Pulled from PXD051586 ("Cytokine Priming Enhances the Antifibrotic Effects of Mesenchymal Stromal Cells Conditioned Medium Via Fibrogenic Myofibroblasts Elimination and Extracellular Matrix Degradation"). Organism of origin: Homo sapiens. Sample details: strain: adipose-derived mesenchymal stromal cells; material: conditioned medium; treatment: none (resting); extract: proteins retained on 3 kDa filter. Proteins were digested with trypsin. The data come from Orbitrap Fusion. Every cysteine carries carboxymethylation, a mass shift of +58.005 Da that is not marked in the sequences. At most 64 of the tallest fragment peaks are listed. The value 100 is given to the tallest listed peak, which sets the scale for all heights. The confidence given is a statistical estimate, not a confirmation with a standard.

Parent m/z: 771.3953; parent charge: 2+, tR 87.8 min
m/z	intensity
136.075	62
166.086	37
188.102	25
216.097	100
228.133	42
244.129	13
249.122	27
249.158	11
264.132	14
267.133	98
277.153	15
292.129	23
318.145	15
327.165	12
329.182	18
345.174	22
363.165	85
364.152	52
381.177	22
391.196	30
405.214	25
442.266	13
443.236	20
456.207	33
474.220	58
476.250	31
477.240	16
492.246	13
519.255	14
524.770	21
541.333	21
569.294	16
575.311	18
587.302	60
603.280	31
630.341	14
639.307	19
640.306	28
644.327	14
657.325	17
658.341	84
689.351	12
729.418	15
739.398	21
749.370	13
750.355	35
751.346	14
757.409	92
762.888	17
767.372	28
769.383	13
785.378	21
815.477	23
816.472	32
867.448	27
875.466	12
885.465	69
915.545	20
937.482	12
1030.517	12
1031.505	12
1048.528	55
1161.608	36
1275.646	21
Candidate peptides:
1) TDKELAVQYLNTF [high, 99%]
Modified residues: none
Molecular formula: C70H108N16O23
Theoretical neutral mass: 1540.7773 Da
Precursor error: -0.8 ppm
Matched intensity: 85%
Cleavages seen: 10 of 12
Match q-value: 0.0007
From protein: 72 kDa type IV collagenase (MMP2, P08253)
Specificity: one end was not made by the enzyme
Order not fixed by the main ion series: T1-K3
Identified fragments: 136.075 = imm. Y, 166.086 = y1, 188.102 = int. NT-CO, 216.097 = int. NT, 228.133 = int. VQ, 244.129 = int. DK, 249.122 = y2-H2O, 249.158 = int. YL-CO, 264.132 = int. QY-CO, 267.133 = y2, 277.153 = int. YL, 292.129 = int. QY, 327.165 = b3-H2O, 329.182 = int. LNT, 345.174 = b3, 363.165 = y3-H2O, 364.152 = y3-NH3, 381.177 = y3, 391.196 = int. VQY, 405.214 = int. QYL, 442.266 = int. KELA, 443.236 = b8^2, 456.207 = b4-H2O, 474.220 = b4, 476.250 = y4-H2O, 477.240 = y4-NH3, 492.246 = int. YLNT, 519.255 = int. QYLN, 524.770 = b9^2, 569.294 = b5-H2O, 587.302 = b5, 630.341 = a6, 639.307 = y5-H2O, 640.306 = y5-NH3, 657.325 = y5, 658.341 = b6, 739.398 = b7-H2O, 757.409 = b7, 762.888 = parent-NH3^2, 767.372 = y6-H2O, 785.378 = y6, 867.448 = b8-H2O, 885.465 = b8, 937.482 = y8-H2O, 1030.517 = b9-H2O, 1031.505 = b9-NH3, 1048.528 = b9, 1161.608 = b10, 1275.646 = b11